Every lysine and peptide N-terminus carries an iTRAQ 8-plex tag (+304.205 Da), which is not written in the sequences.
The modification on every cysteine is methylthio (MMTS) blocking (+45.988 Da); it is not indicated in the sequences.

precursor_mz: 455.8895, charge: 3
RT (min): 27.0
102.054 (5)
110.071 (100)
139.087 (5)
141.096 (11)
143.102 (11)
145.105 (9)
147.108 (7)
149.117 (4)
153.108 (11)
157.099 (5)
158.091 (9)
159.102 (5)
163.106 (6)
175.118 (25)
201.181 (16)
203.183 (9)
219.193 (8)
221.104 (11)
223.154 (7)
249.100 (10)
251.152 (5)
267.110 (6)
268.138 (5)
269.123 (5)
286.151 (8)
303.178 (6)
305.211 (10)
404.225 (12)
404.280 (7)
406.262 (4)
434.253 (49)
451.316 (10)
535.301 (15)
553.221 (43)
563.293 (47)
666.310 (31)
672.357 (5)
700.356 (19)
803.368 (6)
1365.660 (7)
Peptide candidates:
* EEHLCTQR - confident, 99%
Modified residues: only the fixed ones
Intensity explained: 75%
Backbone bonds with an ion: 7 of 7
Taxon: Homo sapiens
Observed mass: 1364.647 Da
Explained peaks:
102.054 (5) = Imm-E
110.071 (100) = Imm-H
139.087 (5) = ?
141.096 (11) = ?
143.102 (11) = ?
145.105 (9) = ?
147.108 (7) = ?
149.117 (4) = ?
153.108 (11) = ?
157.099 (5) = ?
158.091 (9) = y1-NH3
159.102 (5) = ?
163.106 (6) = ?
175.118 (25) = y1
201.181 (16) = ?
203.183 (9) = ?
219.193 (8) = ?
221.104 (11) = ?
223.154 (7) = internal-HL-CO
249.100 (10) = internal-EH-H2O
251.152 (5) = internal-HL
267.110 (6) = internal-EH
268.138 (5) = ?
269.123 (5) = ?
286.151 (8) = y2-NH3
303.178 (6) = y2
305.211 (10) = tag ion
404.225 (12) = y3
404.280 (7) = ?
406.262 (4) = a1
434.253 (49) = b1
451.316 (10) = ?
535.301 (15) = a2
553.221 (43) = y4
563.293 (47) = b2
666.310 (31) = y5
672.357 (5) = a3
700.356 (19) = b3
803.368 (6) = y6
1365.660 (7) = prec

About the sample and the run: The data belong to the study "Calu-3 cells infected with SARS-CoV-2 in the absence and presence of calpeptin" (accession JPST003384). organism=Homo sapiens. The sample: strain: Calu-3; material: cells. Proteolysis was carried out with trypsin. Acquired on TripleTOF 5600.